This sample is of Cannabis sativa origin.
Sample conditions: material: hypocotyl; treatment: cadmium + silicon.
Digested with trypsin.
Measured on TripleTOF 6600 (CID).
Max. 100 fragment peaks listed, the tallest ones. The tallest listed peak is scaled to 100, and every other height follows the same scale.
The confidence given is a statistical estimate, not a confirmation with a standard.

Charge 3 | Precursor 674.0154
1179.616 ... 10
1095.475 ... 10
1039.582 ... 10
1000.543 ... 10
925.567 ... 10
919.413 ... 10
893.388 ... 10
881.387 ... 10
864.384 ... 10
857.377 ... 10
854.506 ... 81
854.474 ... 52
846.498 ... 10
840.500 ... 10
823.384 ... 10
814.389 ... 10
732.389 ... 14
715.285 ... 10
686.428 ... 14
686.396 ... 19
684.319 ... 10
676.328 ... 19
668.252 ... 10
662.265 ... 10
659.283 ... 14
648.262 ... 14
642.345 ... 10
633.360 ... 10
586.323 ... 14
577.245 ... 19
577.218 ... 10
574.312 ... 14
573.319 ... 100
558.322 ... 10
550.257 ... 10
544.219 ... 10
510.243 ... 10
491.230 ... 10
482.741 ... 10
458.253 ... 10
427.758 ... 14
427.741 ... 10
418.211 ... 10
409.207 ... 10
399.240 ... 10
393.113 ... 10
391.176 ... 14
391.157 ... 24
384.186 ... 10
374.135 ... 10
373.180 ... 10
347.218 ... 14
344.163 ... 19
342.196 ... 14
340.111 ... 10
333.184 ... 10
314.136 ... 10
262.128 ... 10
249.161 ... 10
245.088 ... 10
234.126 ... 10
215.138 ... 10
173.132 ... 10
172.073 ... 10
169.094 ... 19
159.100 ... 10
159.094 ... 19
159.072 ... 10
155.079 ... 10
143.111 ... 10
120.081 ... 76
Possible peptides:
1. FNEWVFTGNAPALPESLK, probability 90%
Mods: none | Elemental formula: C95H138N22O27 | Error: +7.0 ppm | Observed mass: 2019.024 Da | Order taken from the database: F1-E3, V5-F6, T7-G8, P11-A12, P14-K18
Peak labels: 573.319 is y_5, 854.506 is y_8, 120.081 is Imm-F, 391.157 is b_3, 159.094 is Imm-W, 577.245 is b_4, 686.396 is y_6, 427.758 is y_8(2+), 659.283 is b_5-NH3, 172.073 is internal GN, 234.126 is a_2, 245.088 is b_2-NH3, 314.136 is internal PES, 374.135 is b_3-NH3, 458.253 is y_4-H2O, 823.384 is b_6, 1039.582 is y_10, 1095.475 is b_9, 1179.616 is y_12-H2O